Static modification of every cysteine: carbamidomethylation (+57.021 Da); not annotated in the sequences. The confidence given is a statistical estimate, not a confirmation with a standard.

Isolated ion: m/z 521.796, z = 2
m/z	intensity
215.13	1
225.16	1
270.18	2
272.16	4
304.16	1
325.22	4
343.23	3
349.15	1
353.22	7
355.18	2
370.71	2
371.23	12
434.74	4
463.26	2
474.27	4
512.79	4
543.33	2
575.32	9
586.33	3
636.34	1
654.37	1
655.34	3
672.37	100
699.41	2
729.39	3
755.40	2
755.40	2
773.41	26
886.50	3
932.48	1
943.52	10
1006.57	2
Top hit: VGLTPTAVRE
Match probability: 0.99
Other candidates: none
Theoretical neutral mass: 1041.5819 Da
Intensity explained: 87%
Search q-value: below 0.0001
From protein: Alanine dehydrogenase (CCNA_03689, A0A0H3CC84)
Position in protein: 16-25
Precursor neutral mass: 1041.577 Da
Stretches of unproven order: A7-V8, R9-E10
Explained peaks:
y2	304.16
y4	474.27
y5	575.32
y6	672.37
y7	773.41
y8	886.50
y9	943.52
b3	270.18
b4	371.23
y6-NH3	655.34
y7-H2O	755.40
y8-H2O²⁺	434.74
y9-H2O²⁺	463.26
b4-H2O	353.22
a4	343.23
precursor-H2O²⁺	512.79
int(GLT)	272.16

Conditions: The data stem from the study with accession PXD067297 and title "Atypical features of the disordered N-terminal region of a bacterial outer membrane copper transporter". The material is from Caulobacter vibrioides NA1000. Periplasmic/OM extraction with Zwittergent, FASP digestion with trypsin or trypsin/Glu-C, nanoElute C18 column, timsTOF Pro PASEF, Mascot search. Recorded for this sample: strain: NA1000; medium: PYE. The digesting enzyme was trypsin. Acquisition was done on timsTOF Pro.